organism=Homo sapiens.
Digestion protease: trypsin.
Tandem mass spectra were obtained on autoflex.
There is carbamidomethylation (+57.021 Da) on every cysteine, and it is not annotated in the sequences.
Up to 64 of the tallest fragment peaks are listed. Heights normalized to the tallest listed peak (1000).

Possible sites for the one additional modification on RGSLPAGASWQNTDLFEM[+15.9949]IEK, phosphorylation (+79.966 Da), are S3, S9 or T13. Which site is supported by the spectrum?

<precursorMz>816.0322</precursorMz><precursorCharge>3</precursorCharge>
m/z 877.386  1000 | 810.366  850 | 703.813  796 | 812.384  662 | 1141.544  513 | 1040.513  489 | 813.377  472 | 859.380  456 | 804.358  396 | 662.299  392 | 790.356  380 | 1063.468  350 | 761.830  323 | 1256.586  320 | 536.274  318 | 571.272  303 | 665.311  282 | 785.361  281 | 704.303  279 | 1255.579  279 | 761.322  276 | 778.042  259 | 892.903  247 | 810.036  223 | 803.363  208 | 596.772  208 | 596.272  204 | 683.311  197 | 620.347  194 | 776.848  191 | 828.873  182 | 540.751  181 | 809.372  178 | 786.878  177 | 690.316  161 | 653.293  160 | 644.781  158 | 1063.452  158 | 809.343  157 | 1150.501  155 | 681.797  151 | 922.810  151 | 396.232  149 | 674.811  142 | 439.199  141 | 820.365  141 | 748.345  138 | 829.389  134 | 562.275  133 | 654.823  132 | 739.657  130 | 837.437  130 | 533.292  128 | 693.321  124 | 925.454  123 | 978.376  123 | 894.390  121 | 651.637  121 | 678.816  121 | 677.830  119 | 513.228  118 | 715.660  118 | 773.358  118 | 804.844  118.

When tested against b6 at 662.299, b8 at 790.356 and y15^2+ at 892.903, the placement at S3 holds and the placement at S9 does not. Agreement with b6 at 662.299, b9 at 877.386 and y9 at 1141.544 is found for S3 but not for T13. Answer: S3 (RGS[+79.9663]LPAGASWQNTDLFEM[+15.9949]IEK).

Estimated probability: 99%
Labelled peaks:
mz,ion
396.232,b4-H3PO4
439.199,b9^2+
536.274,y4
562.275,y9-H2O^2+
571.272,y9^2+
596.272,b11^2+
596.772,b11^2+ iso1
644.781,b12-NH3^2+
653.293,b12^2+
654.823,b13-H3PO4^2+
662.299,b6
665.311,y5
683.311,y11-H2O^2+
703.813,b13^2+
761.322,b14^2+
761.830,b14^2+ iso1
776.848,y12-NH3^2+
785.361,y12^2+
790.356,b8
809.343,b15-NH3^2+
810.036,prec-H2O^3+
810.366,prec-NH3^3+
812.384,y6
820.365,y13-NH3^2+
828.873,y13^2+
859.380,b9-H2O
877.386,b9
892.903,y15^2+
925.454,y7
1063.468,b10
1141.544,y9
1150.501,b20^2+
1255.579,y10
1256.586,y10 iso1